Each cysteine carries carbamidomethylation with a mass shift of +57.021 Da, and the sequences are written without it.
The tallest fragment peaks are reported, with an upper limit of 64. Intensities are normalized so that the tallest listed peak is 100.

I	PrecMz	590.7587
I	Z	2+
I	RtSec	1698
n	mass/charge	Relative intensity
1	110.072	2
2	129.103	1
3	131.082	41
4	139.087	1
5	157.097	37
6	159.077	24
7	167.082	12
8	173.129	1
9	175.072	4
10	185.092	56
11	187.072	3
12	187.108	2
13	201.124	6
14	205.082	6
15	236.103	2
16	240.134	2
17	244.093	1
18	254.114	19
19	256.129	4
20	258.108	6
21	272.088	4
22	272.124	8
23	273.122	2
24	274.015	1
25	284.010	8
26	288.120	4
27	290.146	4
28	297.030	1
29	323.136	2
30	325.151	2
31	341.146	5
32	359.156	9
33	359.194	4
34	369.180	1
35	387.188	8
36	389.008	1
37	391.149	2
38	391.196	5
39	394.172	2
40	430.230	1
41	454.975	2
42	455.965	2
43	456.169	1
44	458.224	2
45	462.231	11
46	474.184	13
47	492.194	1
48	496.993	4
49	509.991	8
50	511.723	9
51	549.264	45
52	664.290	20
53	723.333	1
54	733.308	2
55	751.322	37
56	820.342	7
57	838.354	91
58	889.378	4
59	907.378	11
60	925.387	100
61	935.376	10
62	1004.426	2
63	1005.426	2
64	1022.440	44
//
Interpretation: SAPSSSDSATRD (0.99)
Modifications: none; Elemental formula: C44H73N15O23; Theoretical neutral mass: 1179.5004 Da; Precursor mass error: +2.1 ppm; Matched intensity: 84%; Taxon: Homo sapiens; Neutral mass: 1179.503 Da
Peak identities: {"290.146": "y2", "391.196": "y3", "462.231": "y4", "549.264": "y5", "664.290": "y6", "751.322": "y7", "838.354": "y8", "925.387": "y9", "1022.440": "y10", "511.723": "y10++", "159.077": "b2", "256.129": "b3", "273.122": "y2-NH3", "733.308": "y7-H2O", "820.342": "y8-H2O", "907.378": "y9-H2O", "1004.426": "y10-H2O", "325.151": "b4-H2O", "131.082": "a2", "157.097": "internal PS-CO", "167.082": "internal PS-H2O", "175.072": "internal SS", "185.092": "internal PS", "254.114": "internal PSS-H2O", "272.124": "internal PSS", "359.156": "internal PSSS", "474.184": "internal PSSSD", "1005.426": "y10-H2O M+1"}

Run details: The analysed material came from Homo sapiens. Sample conditions: strain: HEK293T; material: cells; method: Q Exactive, data-dependent MS/MS. Fragmentation was carried out by HCD.